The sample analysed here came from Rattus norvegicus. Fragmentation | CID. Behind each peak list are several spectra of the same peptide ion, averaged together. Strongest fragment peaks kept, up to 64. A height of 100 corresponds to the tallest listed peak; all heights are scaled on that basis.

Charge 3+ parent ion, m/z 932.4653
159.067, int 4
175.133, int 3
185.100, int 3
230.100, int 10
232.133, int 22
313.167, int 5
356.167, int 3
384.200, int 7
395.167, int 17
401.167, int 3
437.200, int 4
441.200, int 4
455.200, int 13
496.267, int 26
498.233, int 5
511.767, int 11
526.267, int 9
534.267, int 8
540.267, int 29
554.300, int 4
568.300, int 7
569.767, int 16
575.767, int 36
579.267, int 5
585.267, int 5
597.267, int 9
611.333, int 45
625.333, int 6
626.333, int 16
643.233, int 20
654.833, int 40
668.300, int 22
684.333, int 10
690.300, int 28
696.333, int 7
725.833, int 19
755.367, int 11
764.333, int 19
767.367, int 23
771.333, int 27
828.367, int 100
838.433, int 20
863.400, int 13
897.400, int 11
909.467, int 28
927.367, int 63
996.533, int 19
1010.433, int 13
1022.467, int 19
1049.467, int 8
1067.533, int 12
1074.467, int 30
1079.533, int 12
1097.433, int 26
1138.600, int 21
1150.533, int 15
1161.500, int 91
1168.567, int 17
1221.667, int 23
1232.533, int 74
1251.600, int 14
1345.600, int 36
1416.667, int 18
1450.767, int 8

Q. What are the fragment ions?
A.
ion	m/z
y2	232.133
b5	384.200
b6	441.200
y8-H2O 2+	455.200
y4	496.267
b7	498.233
b8	585.267
b9	684.333
b10	755.367
y15-NH3 2+	764.333
y6	771.333
y7	828.367
b13	996.533
b14	1067.533
y9	1074.467
b15	1138.600
y10	1161.500
y11	1232.533
y12	1345.600
y13	1416.667
b19	1450.767

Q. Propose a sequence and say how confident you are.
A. SAAPGGGSVAAAVAALGAALASM[Oxidation]VGQM[Oxidation]TYGR
Estimated confidence: firm, 99%

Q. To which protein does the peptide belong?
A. Formimidoyltransferase-cyclodeaminase (Ftcd, O88618), residues 351 to 381.